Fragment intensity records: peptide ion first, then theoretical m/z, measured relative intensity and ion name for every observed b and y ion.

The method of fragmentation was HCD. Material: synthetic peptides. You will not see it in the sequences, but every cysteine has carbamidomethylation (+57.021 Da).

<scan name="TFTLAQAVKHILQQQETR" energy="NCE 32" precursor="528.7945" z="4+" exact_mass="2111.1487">
<peak_mz>175.12 249.12 276.17 350.17 395.20 405.21 451.74 463.26 508.28 526.96 527.30 533.27 550.64 576.81 588.34 605.85 622.02 640.86 661.33 671.04 690.39 725.91 726.42 789.38 789.94 825.46 882.00 902.47 932.52 1015.55 1152.61 1280.71</peak_mz>
<int>11 46 36 7 4 26 2 1 1 3 3 36 19 14 14 1 35 19 41 5 16 44 38 41 25 100 10 30 2 13 16 4</int>
<label>"y1" "b2" "y2" "b3" "y6 2+" "y3" "y7 2+" "b4" "y8 2+" "y13 3+" "b14 3+" "y4" "y14 3+" "y9 2+" "y15 3+" "b11 2+" "y16 3+" "y10 2+" "y5" "y17 3+" "y11 2+" "y12 2+" "b13 2+" "y6" "y13 2+" "y14 2+" "y15 2+" "y7" "y16 2+" "y8" "y9" "y10"</label>
</scan>

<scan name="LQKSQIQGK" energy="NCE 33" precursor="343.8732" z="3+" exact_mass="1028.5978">
<peak_mz>147.11 204.13 242.15 332.19 394.73 445.28 457.28 573.34 585.34 660.37 788.46</peak_mz>
<int>88 100 26 50 7 39 7 27 9 71 7</int>
<label>"y1" "y2" "b2" "y3" "y7 2+" "y4" "b4" "y5" "b5" "y6" "y7"</label>
</scan>

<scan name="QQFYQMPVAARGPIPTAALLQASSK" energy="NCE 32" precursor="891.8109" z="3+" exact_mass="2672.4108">
<peak_mz>147.11 234.14 257.12 321.18 392.21 404.19 520.27 543.81 567.26 633.36 695.31 746.44 755.44 790.96 817.48 826.48 876.01 888.51 924.54 989.56 990.06 1022.48 1054.09 1086.62 1135.62 1209.15 1353.77 1751.02</peak_mz>
<int>12 17 29 27 23 15 18 5 8 17 2 9 5 7 8 11 4 6 100 4 38 2 21 24 19 20 4 2</int>
<label>"y1" "y2" "b2" "y3" "y4" "b3" "y5" "y11 2+" "b4" "y6" "b5" "y7" "y15 2+" "y16 2+" "y8" "y17 2+" "y18 2+" "y9" "y19 2+" "y10" "y20 2+" "b8" "y21 2+" "y11" "y22 2+" "y23 2+" "y14" "y18"</label>
</scan>

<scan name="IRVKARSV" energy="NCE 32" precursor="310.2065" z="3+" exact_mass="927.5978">
<peak_mz>118.09 205.12 270.19 361.22 362.75 369.26 406.27 408.26 432.26 497.36 560.35 568.39 659.42</peak_mz>
<int>4 11 49 16 4 11 4 42 100 6 26 4 5</int>
<label>"y1" "y2" "b2" "y3" "b6 2+" "b3" "b7 2+" "y7 2+" "y4" "b4" "y5" "b5" "y6"</label>
</scan>

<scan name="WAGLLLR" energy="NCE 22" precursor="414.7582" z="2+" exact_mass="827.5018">
<peak_mz>175.12 258.12 288.20 315.15 401.29 428.23 514.37 571.39 642.43</peak_mz>
<int>3 26 4 5 14 2 11 100 58</int>
<label>"y1" "b2" "y2" "b3" "y3" "b4" "y4" "y5" "y6"</label>
</scan>

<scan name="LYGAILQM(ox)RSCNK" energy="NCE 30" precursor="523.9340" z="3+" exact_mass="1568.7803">
<peak_mz>147.11 261.16 277.15 334.18 405.21 470.21 508.22 526.75 583.29 618.81 647.32 664.32 728.86 811.35 939.41 1052.50</peak_mz>
<int>4 3 9 4 3 3 2 12 10 8 100 2 35 3 8 7</int>
<label>"y1" "y2" "b2" "b3" "b4" "y7 2+" "y4" "y8 2+" "y9 2+" "y10 2+" "y11 2+" "y5" "y12 2+" "y6" "y7" "y8"</label>
</scan>

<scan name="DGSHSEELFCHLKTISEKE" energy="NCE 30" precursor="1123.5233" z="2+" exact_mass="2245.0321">
<peak_mz>276.16 397.15 405.20 484.18 492.23 605.31 613.22 706.36 706.80 742.26 821.37 834.46 855.35 877.91 921.43 925.45 947.54 985.95 993.98 1002.42 1050.00 1066.01 1084.60 1162.45 1244.63 1299.51 1412.59</peak_mz>
<int>42 25 16 17 56 22 24 33 7 41 14 44 35 19 20 15 25 42 27 19 100 76 26 12 20 15 12</int>
<label>"y2" "b4" "y3" "b5" "y4" "y5" "b6" "y6" "b12 2+" "b7" "b14 2+" "y7" "b8" "b15 2+" "b16 2+" "y15 2+" "y8" "b17 2+" "y16 2+" "b9" "b18 2+" "y18 2+" "y9" "b10" "y10" "b11" "b12"</label>
</scan>

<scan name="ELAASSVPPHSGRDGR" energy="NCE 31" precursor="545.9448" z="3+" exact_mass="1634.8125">
<peak_mz>175.12 232.14 243.13 314.17 347.17 385.21 392.69 441.22 472.24 489.75 539.28 567.28 582.80 626.31 647.32 661.83 697.35 881.43 978.49</peak_mz>
<int>11 25 19 8 2 2 4 10 2 100 16 23 35 80 2 55 81 3 4</int>
<label>"y1" "y2" "b2" "b3" "y3" "b4" "y7 2+" "y8 2+" "b5" "y9 2+" "y10 2+" "b12 2+" "y11 2+" "y12 2+" "y6" "y13 2+" "y14 2+" "y8" "y9"</label>
</scan>

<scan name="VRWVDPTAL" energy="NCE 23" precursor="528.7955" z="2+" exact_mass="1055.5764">
<peak_mz>132.10 203.14 256.18 304.19 377.21 401.24 427.73 463.25 516.27 541.32 656.35 753.40 801.41 854.45 925.49</peak_mz>
<int>44 71 3 2 7 26 26 56 11 23 61 8 2 100 81</int>
<label>"y1" "y2" "b2" "y3" "b6 2+" "y4" "b7 2+" "b8 2+" "y5" "b4" "b5" "b6" "y7" "b7" "b8"</label>
</scan>

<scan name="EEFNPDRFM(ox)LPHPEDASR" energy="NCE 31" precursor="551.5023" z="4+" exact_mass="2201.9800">
<peak_mz>175.12 259.09 333.19 337.66 406.19 448.22 454.71 491.24 511.26 529.58 561.94 577.26 599.95 648.97 674.31 691.99 811.37 908.42</peak_mz>
<int>3 4 5 17 1 4 3 5 2 4 100 3 23 24 24 3 2 2</int>
<label>"y1" "b2" "y3" "y6 2+" "y7 2+" "y4" "y8 2+" "y12 3+" "y9 2+" "y13 3+" "y14 3+" "y5" "y15 3+" "y16 3+" "y6" "y17 3+" "y7" "y8"</label>
</scan>

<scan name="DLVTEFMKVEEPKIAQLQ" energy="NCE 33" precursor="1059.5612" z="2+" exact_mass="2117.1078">
<peak_mz>147.08 229.12 260.16 328.19 388.22 429.23 558.28 572.34 700.44 705.35 797.49 830.44 836.39 865.96 895.97 926.53 929.98 945.51 964.48 986.53 1002.05 1055.57 1063.55 1154.64 1192.59 1282.74 1321.63 1413.78 1560.85</peak_mz>
<int>47 100 46 48 11 26 25 5 3 36 53 9 12 5 9 11 6 3 8 7 4 19 28 20 17 13 26 9 3</int>
<label>"y1" "b2" "y2" "b3" "y3" "b4" "b5" "y5" "y6" "b6" "y7" "b14 2+" "b7" "b15 2+" "y15 2+" "y8" "b16 2+" "y16 2+" "b8" "b17 2+" "y17 2+" "y9" "b9" "y10" "b10" "y11" "b11" "y12" "y13"</label>
</scan>

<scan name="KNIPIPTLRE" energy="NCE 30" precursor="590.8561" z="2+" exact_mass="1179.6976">
<peak_mz>148.06 243.15 356.23 413.25 453.28 469.79 566.37 615.35 728.43 825.48 938.57 1052.61</peak_mz>
<int>4 7 31 2 2 2 3 16 4 100 13 14</int>
<label>"y1" "b2" "b3" "y7 2+" "b4" "y8 2+" "b5" "y5" "y6" "y7" "y8" "y9"</label>
</scan>